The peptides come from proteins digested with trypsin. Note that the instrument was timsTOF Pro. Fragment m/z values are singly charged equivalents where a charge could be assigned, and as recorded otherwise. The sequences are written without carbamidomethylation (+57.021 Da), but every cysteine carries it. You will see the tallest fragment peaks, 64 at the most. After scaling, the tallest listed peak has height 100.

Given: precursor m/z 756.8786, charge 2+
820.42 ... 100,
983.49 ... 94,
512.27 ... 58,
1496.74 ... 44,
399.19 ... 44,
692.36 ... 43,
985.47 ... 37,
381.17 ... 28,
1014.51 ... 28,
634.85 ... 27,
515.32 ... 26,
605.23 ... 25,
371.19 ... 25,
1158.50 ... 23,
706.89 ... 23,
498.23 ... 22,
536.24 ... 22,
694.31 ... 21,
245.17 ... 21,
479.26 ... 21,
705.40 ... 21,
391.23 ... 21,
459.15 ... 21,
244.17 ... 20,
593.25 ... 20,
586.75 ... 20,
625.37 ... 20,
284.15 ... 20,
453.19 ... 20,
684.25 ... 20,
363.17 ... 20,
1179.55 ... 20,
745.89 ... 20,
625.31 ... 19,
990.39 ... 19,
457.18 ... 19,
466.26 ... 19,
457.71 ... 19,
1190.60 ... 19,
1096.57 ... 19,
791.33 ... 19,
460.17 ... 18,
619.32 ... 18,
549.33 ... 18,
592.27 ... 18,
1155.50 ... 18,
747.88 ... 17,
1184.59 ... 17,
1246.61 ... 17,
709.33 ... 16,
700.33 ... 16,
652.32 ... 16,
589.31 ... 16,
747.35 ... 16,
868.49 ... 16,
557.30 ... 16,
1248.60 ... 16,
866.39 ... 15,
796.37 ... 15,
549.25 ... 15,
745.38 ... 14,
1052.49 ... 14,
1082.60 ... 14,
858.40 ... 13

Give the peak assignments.
244.17 y2; 391.23 y3; 705.40 y6; 820.42 y7; 983.49 y8; 1096.57 y9; 589.31 y5-17; 399.19 b4-18; 512.27 b5-18; 747.88 p-18(2+); 363.17 internal-QSF

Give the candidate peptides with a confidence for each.
DLTSLYDVQSFPK, 99%